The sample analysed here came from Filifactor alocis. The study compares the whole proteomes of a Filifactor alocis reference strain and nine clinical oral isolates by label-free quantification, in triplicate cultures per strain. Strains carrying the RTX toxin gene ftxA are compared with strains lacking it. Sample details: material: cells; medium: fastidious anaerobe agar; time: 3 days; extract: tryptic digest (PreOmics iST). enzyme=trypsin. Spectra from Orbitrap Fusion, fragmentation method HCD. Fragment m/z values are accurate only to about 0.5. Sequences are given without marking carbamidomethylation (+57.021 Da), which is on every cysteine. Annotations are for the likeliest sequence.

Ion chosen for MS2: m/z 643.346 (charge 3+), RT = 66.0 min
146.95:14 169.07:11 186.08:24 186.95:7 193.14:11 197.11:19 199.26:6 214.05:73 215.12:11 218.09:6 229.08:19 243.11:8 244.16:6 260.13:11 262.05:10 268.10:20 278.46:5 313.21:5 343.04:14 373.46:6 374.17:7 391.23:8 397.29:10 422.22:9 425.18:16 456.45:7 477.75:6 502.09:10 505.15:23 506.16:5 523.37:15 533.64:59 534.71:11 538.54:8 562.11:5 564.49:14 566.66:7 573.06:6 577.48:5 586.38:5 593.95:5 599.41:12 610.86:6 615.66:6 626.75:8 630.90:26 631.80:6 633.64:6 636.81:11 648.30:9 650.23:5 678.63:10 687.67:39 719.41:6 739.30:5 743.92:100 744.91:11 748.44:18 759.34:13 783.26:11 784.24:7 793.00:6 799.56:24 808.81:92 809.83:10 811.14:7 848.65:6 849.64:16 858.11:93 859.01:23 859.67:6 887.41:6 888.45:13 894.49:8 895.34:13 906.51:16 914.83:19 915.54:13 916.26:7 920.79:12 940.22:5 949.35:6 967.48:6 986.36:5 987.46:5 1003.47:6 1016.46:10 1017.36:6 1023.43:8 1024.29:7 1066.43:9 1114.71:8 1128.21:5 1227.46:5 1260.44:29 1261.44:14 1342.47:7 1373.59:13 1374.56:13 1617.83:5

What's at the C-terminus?
Lysine [K].

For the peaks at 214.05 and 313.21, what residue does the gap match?
Gap of 99.16 observed, consistent with residue mass 99.07 for valine (V).

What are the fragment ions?
y1	146.95
y2	260.13
y4	502.09
y6	759.34
y7	887.41
y8	1016.46
y9 2+	573.06
y10	1260.44
y10 2+	630.90
y11	1373.59
y11 2+	687.67
y12 2+	743.92
y13 2+	808.81
y14 2+	858.11
y15 2+	914.83
b2	214.05
b3	313.21
b7	783.26
y2-NH3	243.11
b6-H2O	650.23
b9-H2O	1023.43
a2	186.08
b7 13C	784.24
y8 13C	1017.36
y10 13C	1261.44
y11 13C	1374.56

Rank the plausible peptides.
VNVEIIDEEKQEELLK
Confidence: very high, 99%
Not ruled out: none